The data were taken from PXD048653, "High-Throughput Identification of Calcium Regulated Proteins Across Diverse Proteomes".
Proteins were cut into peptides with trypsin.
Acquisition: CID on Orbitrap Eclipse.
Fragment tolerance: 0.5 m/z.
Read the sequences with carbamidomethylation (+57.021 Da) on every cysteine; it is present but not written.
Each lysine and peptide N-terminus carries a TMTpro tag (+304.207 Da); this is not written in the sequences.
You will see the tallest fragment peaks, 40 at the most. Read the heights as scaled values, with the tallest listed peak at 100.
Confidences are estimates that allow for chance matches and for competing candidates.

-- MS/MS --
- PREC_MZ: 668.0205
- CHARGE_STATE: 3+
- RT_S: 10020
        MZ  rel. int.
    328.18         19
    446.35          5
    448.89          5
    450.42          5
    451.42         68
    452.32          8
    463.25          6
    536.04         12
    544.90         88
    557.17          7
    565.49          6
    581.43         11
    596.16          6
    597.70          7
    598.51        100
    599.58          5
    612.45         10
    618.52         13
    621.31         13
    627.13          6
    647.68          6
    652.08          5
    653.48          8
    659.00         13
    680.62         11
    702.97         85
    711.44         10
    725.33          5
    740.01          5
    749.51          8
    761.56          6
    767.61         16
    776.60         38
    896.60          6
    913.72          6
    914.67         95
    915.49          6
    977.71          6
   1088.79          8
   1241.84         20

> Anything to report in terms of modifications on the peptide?
The answer is no.

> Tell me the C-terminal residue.
K (lysine).

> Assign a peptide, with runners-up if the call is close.
  LDFSFPDDYFK, 0.99

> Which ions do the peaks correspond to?
451.42: y(1) +K, 598.51: y(2) +F, 761.56: y(3) +Y, 1088.79: y(6) +PDD, 544.90: y(6)^2, 618.52: y(7)^2 +F, 680.62: b(3) +LDF, 767.61: b(4) +S, 914.67: b(5) +F, 1241.84: b(8) +PDD, 621.31: b(8)^2, 702.97: b(9)^2 +Y, 776.60: b(10)^2 +F, 581.43: y(2)-17, 536.04: y(6)-18^2, 749.51: b(4)-18, 896.60: b(5)-18, 448.89: b(5)-18^2, 612.45: b(8)-18^2, 452.32: y(1) isotope, 599.58: y(2) isotope, 915.49: b(5) isotope

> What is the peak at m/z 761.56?
Assignment for m/z 761.56: y(3), i.e. the last 3 residues (YFK), charge 1+.

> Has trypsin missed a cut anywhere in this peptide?
Zero.

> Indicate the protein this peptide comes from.
Triple functional domain protein (TRIO, O75962), residues 3007 to 3017.

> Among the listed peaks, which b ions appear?
b3, b4, b5, b8, b9 and b10.